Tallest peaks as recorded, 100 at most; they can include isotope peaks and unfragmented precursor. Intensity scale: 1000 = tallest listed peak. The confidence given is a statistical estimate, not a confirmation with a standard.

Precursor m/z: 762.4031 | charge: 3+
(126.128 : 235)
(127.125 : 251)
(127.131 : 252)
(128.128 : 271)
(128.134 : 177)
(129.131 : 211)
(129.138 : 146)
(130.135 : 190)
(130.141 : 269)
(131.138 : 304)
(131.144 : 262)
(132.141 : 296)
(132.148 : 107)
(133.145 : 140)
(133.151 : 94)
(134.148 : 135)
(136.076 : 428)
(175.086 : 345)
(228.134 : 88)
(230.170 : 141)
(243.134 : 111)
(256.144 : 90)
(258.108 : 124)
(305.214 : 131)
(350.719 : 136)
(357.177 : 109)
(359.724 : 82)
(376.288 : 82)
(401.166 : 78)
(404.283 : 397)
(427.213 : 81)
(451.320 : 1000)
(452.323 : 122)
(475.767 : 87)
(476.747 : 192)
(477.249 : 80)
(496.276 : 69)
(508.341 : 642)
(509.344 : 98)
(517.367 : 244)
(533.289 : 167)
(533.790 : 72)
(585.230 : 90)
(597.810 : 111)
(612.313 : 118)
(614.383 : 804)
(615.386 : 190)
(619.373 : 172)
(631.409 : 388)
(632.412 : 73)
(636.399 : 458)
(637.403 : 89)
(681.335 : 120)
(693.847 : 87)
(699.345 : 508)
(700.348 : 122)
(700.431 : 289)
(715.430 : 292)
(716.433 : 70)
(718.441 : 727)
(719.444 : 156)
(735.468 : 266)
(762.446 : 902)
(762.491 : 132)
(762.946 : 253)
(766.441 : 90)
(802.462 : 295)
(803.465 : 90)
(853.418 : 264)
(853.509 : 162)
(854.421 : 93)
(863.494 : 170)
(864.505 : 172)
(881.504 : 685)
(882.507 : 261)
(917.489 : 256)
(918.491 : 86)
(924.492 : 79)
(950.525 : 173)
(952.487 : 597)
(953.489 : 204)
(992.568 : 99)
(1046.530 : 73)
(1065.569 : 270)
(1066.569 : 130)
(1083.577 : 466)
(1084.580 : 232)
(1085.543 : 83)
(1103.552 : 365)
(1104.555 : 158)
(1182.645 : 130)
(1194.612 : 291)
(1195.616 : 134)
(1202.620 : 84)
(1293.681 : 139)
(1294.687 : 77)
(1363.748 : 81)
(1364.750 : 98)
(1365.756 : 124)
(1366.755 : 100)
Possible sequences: {"[TMTpro]-VLNSYW[Oxidation]VGEDSTYK[TMTpro]": "90%"}
Modifications: a TMTpro tag on the N-terminus, oxidation on W6 and a TMTpro tag on K14
Chemical formula: C92[13C]14H159N19[15N]4O32
Explained intensity: 60%
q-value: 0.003
From protein: Large ribosomal subunit protein eL15 (RPL15, P61313)
Position in protein: 115-128
Organism: Homo sapiens
Measured neutral mass: 2284.187 Da
Order taken from the database: none
Assigned peaks: reporter at 126.128, reporter at 127.125, reporter at 127.131, reporter at 128.128, reporter at 128.134, reporter at 129.131, reporter at 129.138, reporter at 130.135, reporter at 130.141, reporter at 131.138, reporter at 131.144, reporter at 132.141, reporter at 132.148, reporter at 133.145, reporter at 133.151, reporter at 134.148, immonium Y at 136.076, internal-LN at 228.134, whole tag at 305.214, a1 at 376.288, internal-VGED at 401.166, b1 at 404.283, y1 at 451.320, y1 13C at 452.323, b2 at 517.367, y2 at 614.383, y2 13C at 615.386, b3 at 631.409, b3 13C at 632.412, y9-H2O^2 at 693.847, b4-H2O at 700.431, y3 at 715.430, y3 13C at 716.433, b4 at 718.441, b4 13C at 719.444, y4 at 802.462, y4 13C at 803.465, a5 at 853.509, b5-H2O at 863.494, b5-H2O 13C at 864.505, b5 at 881.504, b5 13C at 882.507, y5 at 917.489, y5 13C at 918.491, y6 at 1046.530, b6-H2O at 1065.569, b6-H2O 13C at 1066.569, b6 at 1083.577, b6 13C at 1084.580, y7-H2O at 1085.543, y7 at 1103.552, y7 13C at 1104.555, b7 at 1182.645, y8 at 1202.620

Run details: Organism(s): Homo sapiens. Sample details: strain: GSC456; material: glioblastoma stem cells; health: glioblastoma; fraction: 04. Protein digestion was performed with trypsin. Instrument: Orbitrap Fusion Lumos, HCD.